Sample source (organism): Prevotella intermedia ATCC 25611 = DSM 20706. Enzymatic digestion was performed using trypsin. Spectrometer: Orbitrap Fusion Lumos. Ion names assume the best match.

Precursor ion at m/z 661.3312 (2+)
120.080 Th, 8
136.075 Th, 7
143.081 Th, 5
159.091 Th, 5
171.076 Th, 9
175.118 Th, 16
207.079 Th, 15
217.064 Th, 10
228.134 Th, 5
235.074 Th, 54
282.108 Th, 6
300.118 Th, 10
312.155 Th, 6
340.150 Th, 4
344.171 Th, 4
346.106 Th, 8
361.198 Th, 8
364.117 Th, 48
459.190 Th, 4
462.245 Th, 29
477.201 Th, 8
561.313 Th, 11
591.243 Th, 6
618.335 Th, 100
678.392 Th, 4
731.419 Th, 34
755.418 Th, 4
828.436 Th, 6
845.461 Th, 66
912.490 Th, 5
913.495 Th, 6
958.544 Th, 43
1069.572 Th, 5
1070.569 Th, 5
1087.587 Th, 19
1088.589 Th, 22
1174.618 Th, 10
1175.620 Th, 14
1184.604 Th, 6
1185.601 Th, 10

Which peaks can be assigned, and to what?
159.091 -> W immonium | 171.076 -> b2-CH4SO | 175.118 -> y1 | 207.079 -> a2 | 217.064 -> b2-H2O | 228.134 -> internal-LN | 235.074 -> b2 | 300.118 -> b3-CH4SO | 344.171 -> y2-NH3 | 346.106 -> b3-H2O | 361.198 -> y2 | 364.117 -> b3 | 459.190 -> b4-H2O | 462.245 -> y3 | 477.201 -> b4 | 561.313 -> y4 | 591.243 -> b5 | 618.335 -> y5 | 731.419 -> y6 | 828.436 -> y7-NH3 | 845.461 -> y7 | 958.544 -> y8 | 1069.572 -> y9-H2O | 1070.569 -> y9-NH3 | 1087.587 -> y9 | 1088.589 -> y9+i | 1174.618 -> y10 | 1175.620 -> y10+i

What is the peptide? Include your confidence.
M(+15.99)SELNIGVTWR (near certain)

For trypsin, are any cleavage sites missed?
No missed sites.

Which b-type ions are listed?
b2, b3, b4 and b5.